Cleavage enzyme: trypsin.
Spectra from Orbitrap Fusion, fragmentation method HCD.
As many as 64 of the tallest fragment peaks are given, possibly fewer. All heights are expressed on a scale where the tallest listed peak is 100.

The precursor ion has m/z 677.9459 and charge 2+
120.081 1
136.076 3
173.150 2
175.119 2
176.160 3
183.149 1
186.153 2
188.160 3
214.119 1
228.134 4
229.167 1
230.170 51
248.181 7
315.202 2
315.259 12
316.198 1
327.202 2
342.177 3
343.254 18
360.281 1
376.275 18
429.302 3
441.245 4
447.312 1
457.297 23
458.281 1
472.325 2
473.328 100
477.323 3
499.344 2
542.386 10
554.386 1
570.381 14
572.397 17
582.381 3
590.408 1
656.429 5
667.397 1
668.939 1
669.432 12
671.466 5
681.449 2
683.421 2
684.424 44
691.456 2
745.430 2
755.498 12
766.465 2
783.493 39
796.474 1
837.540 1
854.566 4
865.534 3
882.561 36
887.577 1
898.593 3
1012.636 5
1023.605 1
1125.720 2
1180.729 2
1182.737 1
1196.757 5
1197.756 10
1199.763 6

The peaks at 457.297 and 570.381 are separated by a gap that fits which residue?
A residue mass of 113.084, that of leucine or isoleucine (L/I), matches the observed gap of 113.084.

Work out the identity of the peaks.
376.275 = y1, 473.328 = y2, 572.397 = y3, 671.466 = y4, 898.593 = y6, 1012.636 = y7, 343.254 = b1, 457.297 = b2, 570.381 = b3, 684.424 = b4, 783.493 = b5, 882.561 = b6, 554.386 = y3-18, 667.397 = b4-17, 766.465 = b5-17, 865.534 = b6-17, 315.259 = a1, 429.302 = a2, 542.386 = a3, 656.429 = a4, 755.498 = a5, 854.566 = a6, 668.939 = p-18^2, 669.432 = p-17^2, 214.119 = int(NV), 228.134 = int(NL), 327.202 = int(LNV), 342.177 = int(NLN), 441.245 = int(NLNV), 230.170 = cleaved tag

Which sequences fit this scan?
(tmt)-LNLNVVPK(tmt) (prob. 99%)

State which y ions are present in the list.
y1, y2, y3, y4, y6 and y7.